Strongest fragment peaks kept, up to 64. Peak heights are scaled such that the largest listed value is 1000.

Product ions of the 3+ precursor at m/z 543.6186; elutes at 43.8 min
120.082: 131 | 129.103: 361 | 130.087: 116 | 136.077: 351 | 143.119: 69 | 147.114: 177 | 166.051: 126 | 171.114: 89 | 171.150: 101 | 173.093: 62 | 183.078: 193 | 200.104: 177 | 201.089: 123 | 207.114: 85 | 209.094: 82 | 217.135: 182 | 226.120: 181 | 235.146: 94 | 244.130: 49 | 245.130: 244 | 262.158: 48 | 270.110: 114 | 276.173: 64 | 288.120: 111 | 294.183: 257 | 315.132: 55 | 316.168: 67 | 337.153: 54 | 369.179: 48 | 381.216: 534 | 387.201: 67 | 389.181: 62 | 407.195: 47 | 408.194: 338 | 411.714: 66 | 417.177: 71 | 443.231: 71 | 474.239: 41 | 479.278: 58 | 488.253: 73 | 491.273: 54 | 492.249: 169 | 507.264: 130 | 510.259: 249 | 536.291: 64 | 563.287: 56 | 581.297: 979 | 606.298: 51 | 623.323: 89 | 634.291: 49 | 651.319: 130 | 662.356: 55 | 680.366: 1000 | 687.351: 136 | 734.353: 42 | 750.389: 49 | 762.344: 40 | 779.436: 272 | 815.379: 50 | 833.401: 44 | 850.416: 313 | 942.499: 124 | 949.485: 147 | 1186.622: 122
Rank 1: AQN(+0.98)KPFYVVAESFK
Match confidence: highly likely, 90%
Other contenders: AQ(+0.98)NKPFYVVAESFK, less likely, 10%
The peaks do not settle the modification site.
PTMs: deamidation on N3 | Elemental formula: C77H113N17O22 | Calculated mass: 1627.8246 Da | Share of listed intensity explained: 80% | Protein's organism: Homo sapiens | Measured neutral mass: 1627.834 Da
What each peak is (top candidate):
120.08  imm(F)
129.10  y1-18
130.09  y1-17
136.08  imm(Y)
143.12  int(VA-28)
147.11  y1
171.11  int(VA)
173.09  int(AE-28)
183.08  b2-17
200.10  b2
201.09  int(AE)
217.14  int(PF-28)
244.13  int(N(+0.98)K)
245.13  int(PF)
270.11  int(AES-18)
276.17  y2-18
288.12  int(AES)
294.18  y2
315.13  b3
381.22  y3
408.19  int(PFY)
443.23  b4
488.25  int(N(+0.98)KPF)
492.25  y4-18
507.26  int(PFYV)
510.26  y4
536.29  int(KPFY)
563.29  y5-18
581.30  y5
662.36  y6-18
680.37  y6
687.35  b6
779.44  y7
850.42  b7
942.50  y8
949.49  b8
1186.62  y10

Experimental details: Sample organism: Homo sapiens. The digestion used trypsin. Fragmentation method: HCD.